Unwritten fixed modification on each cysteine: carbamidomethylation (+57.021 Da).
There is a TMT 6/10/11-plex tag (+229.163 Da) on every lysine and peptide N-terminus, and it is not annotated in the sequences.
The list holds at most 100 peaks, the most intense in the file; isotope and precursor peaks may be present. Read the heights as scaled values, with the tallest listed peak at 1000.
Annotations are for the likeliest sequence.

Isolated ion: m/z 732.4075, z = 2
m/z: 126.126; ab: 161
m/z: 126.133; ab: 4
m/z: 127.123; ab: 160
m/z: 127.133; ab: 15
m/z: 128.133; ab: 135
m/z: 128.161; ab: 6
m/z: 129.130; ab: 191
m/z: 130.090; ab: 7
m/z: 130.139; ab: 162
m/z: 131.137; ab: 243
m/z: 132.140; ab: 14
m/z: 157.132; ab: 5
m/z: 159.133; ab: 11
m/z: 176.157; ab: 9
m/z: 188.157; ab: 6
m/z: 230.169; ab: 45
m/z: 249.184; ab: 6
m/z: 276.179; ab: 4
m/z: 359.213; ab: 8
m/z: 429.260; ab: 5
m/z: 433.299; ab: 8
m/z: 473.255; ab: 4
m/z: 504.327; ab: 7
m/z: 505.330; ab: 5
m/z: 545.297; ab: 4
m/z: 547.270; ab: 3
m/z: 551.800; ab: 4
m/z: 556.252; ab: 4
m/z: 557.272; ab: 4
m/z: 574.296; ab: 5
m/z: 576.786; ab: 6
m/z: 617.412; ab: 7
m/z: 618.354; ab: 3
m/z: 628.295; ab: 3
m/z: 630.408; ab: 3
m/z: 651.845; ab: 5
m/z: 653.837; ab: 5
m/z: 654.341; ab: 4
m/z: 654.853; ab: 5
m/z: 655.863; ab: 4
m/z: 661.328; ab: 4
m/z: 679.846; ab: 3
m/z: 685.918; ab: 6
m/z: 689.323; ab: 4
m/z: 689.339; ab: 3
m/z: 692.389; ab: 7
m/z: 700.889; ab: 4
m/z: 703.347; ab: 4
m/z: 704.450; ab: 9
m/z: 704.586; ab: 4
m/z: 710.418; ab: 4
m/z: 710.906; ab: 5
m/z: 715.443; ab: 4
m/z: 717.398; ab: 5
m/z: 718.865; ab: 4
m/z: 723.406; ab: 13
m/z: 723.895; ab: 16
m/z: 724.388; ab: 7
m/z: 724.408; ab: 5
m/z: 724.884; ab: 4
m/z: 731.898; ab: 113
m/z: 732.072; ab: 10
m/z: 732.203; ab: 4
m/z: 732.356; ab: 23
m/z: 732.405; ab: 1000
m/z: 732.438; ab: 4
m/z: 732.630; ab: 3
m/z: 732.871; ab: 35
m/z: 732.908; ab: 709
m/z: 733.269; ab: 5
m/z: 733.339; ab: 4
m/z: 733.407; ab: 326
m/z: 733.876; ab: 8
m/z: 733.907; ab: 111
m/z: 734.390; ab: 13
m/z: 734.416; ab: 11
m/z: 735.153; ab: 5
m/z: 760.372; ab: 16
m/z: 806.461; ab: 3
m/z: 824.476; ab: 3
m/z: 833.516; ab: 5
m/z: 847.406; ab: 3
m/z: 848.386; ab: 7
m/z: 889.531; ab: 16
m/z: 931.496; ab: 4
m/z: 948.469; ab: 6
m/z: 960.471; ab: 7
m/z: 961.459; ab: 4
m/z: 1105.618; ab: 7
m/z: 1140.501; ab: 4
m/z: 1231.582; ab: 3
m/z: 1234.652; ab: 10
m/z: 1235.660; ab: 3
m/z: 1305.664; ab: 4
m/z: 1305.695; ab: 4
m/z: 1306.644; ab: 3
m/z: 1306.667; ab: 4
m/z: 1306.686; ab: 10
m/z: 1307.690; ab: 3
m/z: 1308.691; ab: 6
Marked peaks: 433.30 y2 +GK, 504.33 y3 +A, 617.41 y4 +L, 704.45 y5 +S, 889.53 y8 +GGA, 1105.62 y10 +SE, 359.21 b1 +E, 689.32 b5, 760.37 b6 +A, 847.41 b7 +S, 960.47 b8 +L, 557.27 b3-18, 723.41 prec-18(2+), 723.90 prec-17(2+), 732.41 prec(2+), 230.17 intact tag, 126.13 reporter, 126.13 reporter, 127.12 reporter, 127.13 reporter, 128.13 reporter, 129.13 reporter, 130.14 reporter, 131.14 reporter, 132.14 reporter iso1, 505.33 y3 iso1
First choice: ESEGGASLAGK (confident, 99%)
Modified residues: only the fixed ones
Molecular formula: C56[13C]8H108N14[15N]2O22
Calculated mass: 1462.8033 Da
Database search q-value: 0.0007
Measured neutral mass: 1462.800 Da
Order taken from the database: S2-E3, G10-K11

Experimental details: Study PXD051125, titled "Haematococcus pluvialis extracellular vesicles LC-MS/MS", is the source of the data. Proteolysis: trypsin.